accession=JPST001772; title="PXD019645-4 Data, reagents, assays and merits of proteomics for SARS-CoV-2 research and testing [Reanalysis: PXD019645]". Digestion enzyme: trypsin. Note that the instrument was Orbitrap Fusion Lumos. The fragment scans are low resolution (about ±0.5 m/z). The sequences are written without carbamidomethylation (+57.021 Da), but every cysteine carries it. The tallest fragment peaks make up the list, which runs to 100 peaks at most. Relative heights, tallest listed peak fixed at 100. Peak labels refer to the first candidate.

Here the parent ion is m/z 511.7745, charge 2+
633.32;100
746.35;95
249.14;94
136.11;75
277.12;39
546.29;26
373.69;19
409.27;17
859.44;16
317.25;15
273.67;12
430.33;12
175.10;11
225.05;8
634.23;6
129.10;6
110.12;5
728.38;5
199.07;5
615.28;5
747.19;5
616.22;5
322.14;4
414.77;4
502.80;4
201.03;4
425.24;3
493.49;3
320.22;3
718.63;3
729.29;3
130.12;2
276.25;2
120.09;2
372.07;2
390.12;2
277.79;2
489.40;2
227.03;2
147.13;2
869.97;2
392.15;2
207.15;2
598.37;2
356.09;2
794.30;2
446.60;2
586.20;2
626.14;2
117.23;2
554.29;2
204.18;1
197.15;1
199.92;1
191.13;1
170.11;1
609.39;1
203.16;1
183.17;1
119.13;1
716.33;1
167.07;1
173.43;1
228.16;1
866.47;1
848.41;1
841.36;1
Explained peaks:
| m/z | ion |
|---|---|
| 175.10 | y1+ |
| 322.14 | y2+ |
| 409.27 | y3+ |
| 546.29 | y4+ |
| 273.67 | y4++ |
| 633.32 | y5+ |
| 317.25 | y5++ |
| 746.35 | y6+ |
| 373.69 | y6++ |
| 859.44 | y7+ |
| 430.33 | y7++ |
| 277.12 | b2+ |
| 390.12 | b3+ |
| 392.15 | y3-NH3+ |
| 615.28 | y5-H2O+ |
| 728.38 | y6-H2O+ |
| 249.14 | a2+ |
| 502.80 | parent-H2O++ |
| 110.12 | imm. H |
| 120.09 | imm. F |
| 634.23 | y5+ iso1 |
| 747.19 | y6+ iso1 |
Candidate sequences:
- YLISHSFR (confidence 0.99)
Mods: none
Intensity explained: 74%
Residues the ladder does not order: none